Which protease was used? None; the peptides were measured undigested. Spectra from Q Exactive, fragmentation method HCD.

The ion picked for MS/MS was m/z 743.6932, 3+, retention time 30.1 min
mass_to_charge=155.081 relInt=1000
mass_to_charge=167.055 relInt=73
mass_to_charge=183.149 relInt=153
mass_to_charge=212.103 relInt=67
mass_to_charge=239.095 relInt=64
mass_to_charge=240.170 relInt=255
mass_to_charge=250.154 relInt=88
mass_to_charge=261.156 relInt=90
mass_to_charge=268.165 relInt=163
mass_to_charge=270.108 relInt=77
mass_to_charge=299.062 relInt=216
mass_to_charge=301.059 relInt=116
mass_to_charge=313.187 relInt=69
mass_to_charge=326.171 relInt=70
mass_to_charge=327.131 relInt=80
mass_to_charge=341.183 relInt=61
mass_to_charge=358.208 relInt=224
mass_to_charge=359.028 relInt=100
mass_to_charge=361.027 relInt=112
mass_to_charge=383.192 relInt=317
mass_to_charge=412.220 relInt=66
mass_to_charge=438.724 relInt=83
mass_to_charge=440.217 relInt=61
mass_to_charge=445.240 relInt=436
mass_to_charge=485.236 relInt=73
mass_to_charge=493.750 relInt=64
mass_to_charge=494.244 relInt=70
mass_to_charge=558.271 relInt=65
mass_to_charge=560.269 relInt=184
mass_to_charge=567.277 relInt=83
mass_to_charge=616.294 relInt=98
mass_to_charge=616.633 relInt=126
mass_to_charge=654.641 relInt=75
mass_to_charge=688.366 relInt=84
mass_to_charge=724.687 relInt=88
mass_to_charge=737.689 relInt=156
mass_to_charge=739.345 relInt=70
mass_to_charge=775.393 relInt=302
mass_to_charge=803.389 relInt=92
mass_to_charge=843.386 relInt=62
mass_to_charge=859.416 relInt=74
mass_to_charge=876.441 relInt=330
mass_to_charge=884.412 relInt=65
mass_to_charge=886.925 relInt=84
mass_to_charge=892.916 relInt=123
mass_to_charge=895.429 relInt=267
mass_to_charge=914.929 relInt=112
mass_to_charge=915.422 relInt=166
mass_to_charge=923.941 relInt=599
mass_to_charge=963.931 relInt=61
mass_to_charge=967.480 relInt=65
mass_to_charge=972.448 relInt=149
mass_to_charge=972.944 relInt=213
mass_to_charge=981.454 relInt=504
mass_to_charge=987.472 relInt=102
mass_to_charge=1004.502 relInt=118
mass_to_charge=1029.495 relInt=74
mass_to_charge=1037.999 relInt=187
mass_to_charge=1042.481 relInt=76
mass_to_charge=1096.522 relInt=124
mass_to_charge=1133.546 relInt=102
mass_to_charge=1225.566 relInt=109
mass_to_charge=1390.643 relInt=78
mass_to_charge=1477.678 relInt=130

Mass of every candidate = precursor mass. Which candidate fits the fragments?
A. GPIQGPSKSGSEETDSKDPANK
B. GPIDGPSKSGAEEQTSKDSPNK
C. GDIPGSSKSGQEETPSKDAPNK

Choose B, GPIDGPSKSGAEEQTSKDSPNK.

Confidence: 0.99
Fragment ions: y2 261.156, y3 358.208, y4 445.240, y5 560.269, y6 688.366, y7 775.393, y8 876.441, y8²⁺ 438.724, y9 1004.502, y10 1133.546, y10²⁺ 567.277, y13 1390.643, y14 1477.678, y14²⁺ 739.345, y15²⁺ 803.389, y17²⁺ 895.429, y18²⁺ 923.941, y19²⁺ 981.454, y19³⁺ 654.641, y20²⁺ 1037.999, y21³⁺ 724.687, b2 155.081, b3 268.165, b4 383.192, b5 440.217, b11 967.480, b12 1096.522, b13 1225.566, b18²⁺ 892.916, y3-NH3 341.183, y8-NH3 859.416, y9-NH3 987.472, y9-H2O²⁺ 493.750, y9-NH3²⁺ 494.244, y10-H2O²⁺ 558.271, y17-NH3²⁺ 886.925, y18-H2O²⁺ 914.929, y18-NH3²⁺ 915.422, y19-H2O²⁺ 972.448, y19-NH3²⁺ 972.944, y20-NH3²⁺ 1029.495, b3-H2O 250.154, b18-NH3²⁺ 884.412, a3 240.170, a5 412.220, prec-H2O³⁺ 737.689, PN internal 212.103, DGP internal 270.108, PSK internal 313.187, PID internal 326.171